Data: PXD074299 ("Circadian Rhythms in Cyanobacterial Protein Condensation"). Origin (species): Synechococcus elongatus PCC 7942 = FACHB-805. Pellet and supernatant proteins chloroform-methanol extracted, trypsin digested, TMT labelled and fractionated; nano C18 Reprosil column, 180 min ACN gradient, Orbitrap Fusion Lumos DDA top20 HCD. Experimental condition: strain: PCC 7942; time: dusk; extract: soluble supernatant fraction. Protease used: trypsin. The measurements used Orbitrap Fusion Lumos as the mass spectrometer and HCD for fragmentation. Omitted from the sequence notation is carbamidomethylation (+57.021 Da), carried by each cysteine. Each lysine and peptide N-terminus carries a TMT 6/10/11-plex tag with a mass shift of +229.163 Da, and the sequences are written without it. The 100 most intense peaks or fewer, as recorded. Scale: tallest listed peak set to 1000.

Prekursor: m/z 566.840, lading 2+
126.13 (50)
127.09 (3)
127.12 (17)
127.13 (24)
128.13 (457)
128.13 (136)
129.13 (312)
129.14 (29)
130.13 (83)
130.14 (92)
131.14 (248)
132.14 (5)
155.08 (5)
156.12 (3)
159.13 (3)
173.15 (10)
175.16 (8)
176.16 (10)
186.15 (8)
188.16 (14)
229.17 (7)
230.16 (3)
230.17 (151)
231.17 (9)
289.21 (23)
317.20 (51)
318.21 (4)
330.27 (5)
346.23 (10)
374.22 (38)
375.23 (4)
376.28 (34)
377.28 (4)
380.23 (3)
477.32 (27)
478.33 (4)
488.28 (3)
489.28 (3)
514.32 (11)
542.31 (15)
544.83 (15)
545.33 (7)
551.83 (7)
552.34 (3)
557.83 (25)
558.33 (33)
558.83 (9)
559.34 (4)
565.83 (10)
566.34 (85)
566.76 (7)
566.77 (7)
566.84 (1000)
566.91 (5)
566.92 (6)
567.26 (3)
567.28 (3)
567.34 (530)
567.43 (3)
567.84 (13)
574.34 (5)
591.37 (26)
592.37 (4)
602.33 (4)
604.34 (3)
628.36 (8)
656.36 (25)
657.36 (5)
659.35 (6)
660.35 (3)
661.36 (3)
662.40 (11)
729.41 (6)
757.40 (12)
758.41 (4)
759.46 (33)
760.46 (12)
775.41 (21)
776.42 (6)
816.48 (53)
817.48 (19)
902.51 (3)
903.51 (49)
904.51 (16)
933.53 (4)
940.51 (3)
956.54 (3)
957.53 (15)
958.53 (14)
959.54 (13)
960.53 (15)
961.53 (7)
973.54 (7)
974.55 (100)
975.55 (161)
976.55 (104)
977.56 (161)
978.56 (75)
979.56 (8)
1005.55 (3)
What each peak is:
376.28  y1 +K
477.32  y2 +T
591.37  y3 +N
662.40  y4 +A
759.46  y5 +P
380.23  y5^2+
816.48  y6 +G
317.20  b1 +S
374.22  b2 +G
542.31  b4 +PA
656.36  b5 +N
757.40  b6 +T
574.34  y3-NH3
289.21  a1
346.23  a2
514.32  a4
628.36  a5
729.41  a6
557.83  prec-H2O^2+
558.33  prec-NH3^2+
566.84  prec^2+
230.17  cleaved tag
126.13  reporter ion
127.12  reporter ion
127.13  reporter ion
128.13  reporter ion
128.13  reporter ion
129.13  reporter ion
129.14  reporter ion
130.13  reporter ion
130.14  reporter ion
131.14  reporter ion
132.14  reporter ion M+1
231.17  cleaved tag M+1
318.21  b1 M+1
375.23  b2 M+1
377.28  y1 M+1
478.33  y2 M+1
558.83  prec-NH3^2+ M+1
559.34  prec-NH3^2+ M+2
592.37  y3 M+1
657.36  b5 M+1
758.41  b6 M+1
760.46  y5 M+1
817.48  y6 M+1
Assignment: SGPANTK, probability 0.99
Modifications: only the fixed ones; Chemical formula: C43[13C]8H87N11[15N]2O15; Monoisotopic mass: 1131.6654 Da; Bond coverage: 6 of 6; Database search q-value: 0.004; Termini: one end was not made by the enzyme; Residues whose order the peaks leave open: none